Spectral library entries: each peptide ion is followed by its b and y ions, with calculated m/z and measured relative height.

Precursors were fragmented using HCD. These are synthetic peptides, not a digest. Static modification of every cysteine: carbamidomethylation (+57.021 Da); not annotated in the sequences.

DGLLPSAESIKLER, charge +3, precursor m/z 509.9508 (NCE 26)
{565.314, 1000} <y10(2+)>|{621.856, 260} <y11(2+)>|{286.140, 210} <b3>|{516.788, 40} <y9(2+)>|{399.224, 30} <b4>|{473.272, 20} <y8(2+)>|{556.303, 20} <b11(2+)>|{745.457, 20} <y6>|{1032.568, 20} <y9>|{173.056, 10} <b2>
{945.536, 10} <y8>

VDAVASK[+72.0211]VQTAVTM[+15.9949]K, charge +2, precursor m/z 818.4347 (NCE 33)
{286.140, 1000} <b3>|{215.103, 417} <b2>|{395.196, 389} <y3>|{1251.661, 349} <y11>|{893.476, 301} <y8>|{1180.624, 301} <y10>|{794.408, 189} <y7>|{565.301, 150} <y5>|{666.349, 147} <y6>|{294.148, 135} <y2>
{494.264, 133} <y4>|{1093.592, 123} <y9>|{385.208, 121} <b4>|{147.113, 63} <y1>|{456.245, 60} <b5>|{743.393, 52} <b7>|{1350.730, 48} <y12>|{543.277, 21} <b6>|{842.462, 16} <b8>

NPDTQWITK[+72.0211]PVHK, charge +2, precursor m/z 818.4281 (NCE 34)
{480.293, 1000} <y4>|{781.457, 613} <y6>|{1080.620, 566} <y8>|{894.541, 521} <y7>|{284.172, 374} <y2>|{212.103, 238} <b2>|{680.409, 237} <y5>|{428.178, 184} <b4>|{1309.726, 174} <y10>|{327.130, 125} <b3>
{556.236, 122} <b5>|{147.113, 119} <y1>|{1208.679, 118} <y9>|{1424.753, 111} <y11>|{742.315, 105} <b6>|{761.407, 72} <y12(2+)>|{855.400, 55} <b7>|{383.240, 38} <y3>

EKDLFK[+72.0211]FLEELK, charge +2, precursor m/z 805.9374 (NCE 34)
{1125.619, 1000} <y8>|{373.172, 733} <b3>|{258.145, 406} <b2>|{1353.730, 313} <y10>|{1238.703, 208} <y9>|{486.256, 89} <b4>|{147.113, 45} <y1>|{741.416, 26} <y11(2+)>|{260.197, 11} <y2>

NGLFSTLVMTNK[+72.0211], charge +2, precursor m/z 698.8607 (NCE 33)
{172.072, 1000} <b2>|{1112.566, 259} <y9>|{1225.650, 200} <y10>|{285.156, 91} <b3>|{832.456, 30} <b8>|{733.388, 26} <b7>|{620.304, 25} <b6>

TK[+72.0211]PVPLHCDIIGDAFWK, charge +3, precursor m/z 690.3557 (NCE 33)
{302.171, 1000} <b2>|{333.192, 580} <y2>|{836.430, 465} <y7>|{723.346, 429} <y6>|{551.298, 360} <y4>|{147.113, 302} <y1>|{1064.541, 271} <y9>|{949.514, 182} <y8>|{480.261, 163} <y3>|{399.224, 52} <b3>
{961.977, 52} <b16(2+)>|{666.325, 50} <y5>|{298.176, 33} <b5(2+)>|{532.774, 28} <y9(2+)>|{708.429, 26} <b6>|{276.152, 22} <y4(2+)>

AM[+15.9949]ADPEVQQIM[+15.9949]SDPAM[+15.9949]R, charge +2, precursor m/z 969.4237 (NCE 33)
{490.244, 1000} <y4>|{175.119, 446} <y1>|{219.080, 372} <b2>|{405.144, 338} <b4>|{839.339, 221} <y7>|{1533.704, 213} <y13>|{1208.540, 204} <y10>|{290.117, 170} <b3>|{1307.608, 152} <y11>|{631.239, 144} <b6>
{730.308, 139} <b7>|{952.423, 138} <y8>|{858.366, 86} <b8>|{692.303, 86} <y6>

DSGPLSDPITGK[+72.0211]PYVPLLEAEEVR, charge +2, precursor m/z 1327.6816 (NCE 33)
{1414.758, 1000} <y12>|{1055.573, 689} <y9>|{1671.895, 195} <y14>|{175.119, 185} <y1>|{470.225, 159} <b5>|{1772.943, 155} <y15>|{1983.080, 153} <y17>|{603.310, 100} <y5>|{1154.642, 97} <y10>|{274.187, 93} <y2>
{732.352, 78} <y6>|{532.273, 67} <y4>|{845.436, 61} <y7>

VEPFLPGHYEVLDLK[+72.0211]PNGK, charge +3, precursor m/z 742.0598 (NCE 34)
{415.230, 1000} <y4>|{229.118, 248} <b2>|{819.928, 214} <y14(2+)>|{843.457, 176} <y7>|{615.346, 149} <y5>|{204.134, 130} <y2>|{728.430, 129} <y6>|{956.541, 126} <y8>|{147.113, 111} <y1>|{1184.652, 109} <y10>
{1055.609, 98} <y9>|{876.470, 84} <y15(2+)>|{1347.715, 80} <y11>|{1040.520, 70} <b9>|{742.891, 61} <y12(2+)>|{1268.631, 56} <b11>|{1638.849, 53} <y14>|{1381.715, 53} <b12>|{318.177, 50} <y3>|{998.531, 47} <y17(2+)>
{877.457, 46} <b8>|{520.764, 39} <b9(2+)>|{634.819, 26} <b11(2+)>|{1484.774, 25} <y12>|{1541.796, 25} <y13>|{439.232, 24} <b8(2+)>|{326.171, 24} <b3>|{771.402, 21} <y13(2+)>|{473.239, 16} <b4>

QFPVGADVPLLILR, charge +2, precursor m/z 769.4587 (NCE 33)
{1066.662, 1000} <y10>|{1262.783, 990} <y12>|{724.508, 700} <y6>|{631.895, 530} <y12(2+)>|{823.576, 450} <y7>|{938.603, 350} <y8>|{1165.730, 210} <y11>|{276.134, 200} <b2>|{1009.640, 160} <y9>|{175.119, 70} <y1>
{288.203, 70} <y2>|{373.187, 70} <b3>|{401.287, 60} <y3>|{705.429, 60} <y13(2+)>|{514.371, 30} <y4>|{627.455, 20} <y5>

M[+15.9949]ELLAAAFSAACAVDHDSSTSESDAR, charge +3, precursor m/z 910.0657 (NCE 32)
{390.169, 1000} <b3>|{277.085, 610} <b2>|{246.156, 550} <y2>|{1113.472, 460} <y22(2+)>|{1077.953, 370} <y21(2+)>|{1042.435, 340} <y20(2+)>|{1006.916, 330} <y19(2+)>|{1306.514, 300} <y12>|{1170.014, 290} <y23(2+)>|{933.382, 280} <y18(2+)>
{1191.487, 250} <y11>|{939.401, 240} <y9>|{1054.428, 160} <y10>|{448.215, 140} <y4>|{818.829, 120} <y15(2+)>|{175.119, 110} <y1>|{503.253, 110} <b4>|{1405.583, 110} <y13>|{1476.620, 110} <y14>|{574.291, 90} <b5>
{889.866, 90} <y17(2+)>|{1636.650, 90} <y15>|{854.347, 80} <y16(2+)>|{1707.688, 70} <y16>|{645.328, 40} <b6>|{664.290, 40} <y6>|{852.369, 40} <y8>|{596.247, 30} <y11(2+)>|{716.365, 30} <b7>|{738.813, 30} <y14(2+)>
{361.183, 20} <y3>

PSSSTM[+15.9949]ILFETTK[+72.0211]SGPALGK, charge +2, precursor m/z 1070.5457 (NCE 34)
{1307.684, 1000} <y12>|{1680.888, 892} <y15>|{185.092, 700} <b2>|{204.134, 471} <y2>|{147.113, 462} <y1>|{1420.768, 323} <y13>|{272.124, 170} <b3>|{317.218, 153} <y3>